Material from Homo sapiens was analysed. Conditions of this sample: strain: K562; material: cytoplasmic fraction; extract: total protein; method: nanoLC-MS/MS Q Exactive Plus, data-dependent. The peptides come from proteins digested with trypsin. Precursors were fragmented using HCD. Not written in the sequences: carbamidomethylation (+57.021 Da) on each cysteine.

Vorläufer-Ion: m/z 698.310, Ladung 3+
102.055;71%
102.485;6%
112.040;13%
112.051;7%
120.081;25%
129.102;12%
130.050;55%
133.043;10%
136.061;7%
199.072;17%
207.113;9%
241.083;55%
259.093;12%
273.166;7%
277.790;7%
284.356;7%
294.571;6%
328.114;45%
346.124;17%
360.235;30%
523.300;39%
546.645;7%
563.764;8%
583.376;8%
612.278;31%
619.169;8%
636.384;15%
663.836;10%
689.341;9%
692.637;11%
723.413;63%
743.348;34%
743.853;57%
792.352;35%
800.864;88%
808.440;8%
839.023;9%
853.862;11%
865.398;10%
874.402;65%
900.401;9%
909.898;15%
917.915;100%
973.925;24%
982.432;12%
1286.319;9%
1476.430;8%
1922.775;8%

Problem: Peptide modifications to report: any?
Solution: Yes. Modification(s): acetylation on the N-terminus.

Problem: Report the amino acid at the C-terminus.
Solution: Lysine [K].

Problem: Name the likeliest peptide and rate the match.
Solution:
  [Acetyl]-SESFDCAKCNESLYGRK | 99%

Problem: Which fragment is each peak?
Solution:
102.055  a1
120.081  imm. F
129.102  y1-H2O
130.050  b1
133.043  imm. C(cam)
241.083  b2-H2O
259.093  b2
328.114  b3-H2O
346.124  b3
360.235  y3
523.300  y4
563.764  y9^2
612.278  y15^3
636.384  y5
692.637  precursor-NH3^3
723.413  y6
743.348  y12^2
743.853  y12^2 isotope
792.352  y13-NH3^2
800.864  y13^2
865.398  y14-H2O^2
874.402  y14^2
917.915  y15^2
973.925  y16-NH3^2
982.432  y16^2